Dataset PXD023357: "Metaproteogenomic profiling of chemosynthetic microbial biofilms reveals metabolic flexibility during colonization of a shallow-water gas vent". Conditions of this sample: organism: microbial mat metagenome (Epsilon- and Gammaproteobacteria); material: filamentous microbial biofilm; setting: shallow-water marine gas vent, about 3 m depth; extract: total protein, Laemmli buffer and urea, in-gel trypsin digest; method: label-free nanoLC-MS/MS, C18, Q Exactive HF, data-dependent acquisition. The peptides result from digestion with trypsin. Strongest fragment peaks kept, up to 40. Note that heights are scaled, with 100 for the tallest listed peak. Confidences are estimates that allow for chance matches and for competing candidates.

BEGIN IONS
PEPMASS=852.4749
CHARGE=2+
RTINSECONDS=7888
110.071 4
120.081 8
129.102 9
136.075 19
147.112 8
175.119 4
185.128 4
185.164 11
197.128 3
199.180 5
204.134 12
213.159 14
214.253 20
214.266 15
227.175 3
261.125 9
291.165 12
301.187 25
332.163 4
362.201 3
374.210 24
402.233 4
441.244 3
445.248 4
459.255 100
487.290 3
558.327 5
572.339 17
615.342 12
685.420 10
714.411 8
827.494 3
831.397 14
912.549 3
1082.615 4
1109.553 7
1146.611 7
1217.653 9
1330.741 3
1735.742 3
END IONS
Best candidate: ILM[+15.9949]LASM[+15.9949]NILLPASGK (confidence 99%)
Modified residues: oxidation on M3 and oxidation on M7
Chemical formula: C75H134N18O22S2
Bond coverage: 12 of 15
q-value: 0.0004
Neutral mass: 1702.935 Da
Residues whose order the peaks leave open: S6-M7, N8-I9
Explained peaks: y1 147.112, y2 204.134, y3 291.165, y4 362.201, y5 459.255, y6 572.339, y7 685.420, y9 912.549, y11 1146.611, y12 1217.653, y13 1330.741, b2 227.175, b3 374.210, b4 487.290, b5 558.327, y1-H2O 129.102, y5-H2O 441.244, y11-CH4SO 1082.615, a2 199.180, int LA 185.128, int LM[+15.9949] 261.125, int M[+15.9949]LA 332.163, int LM[+15.9949]LA 445.248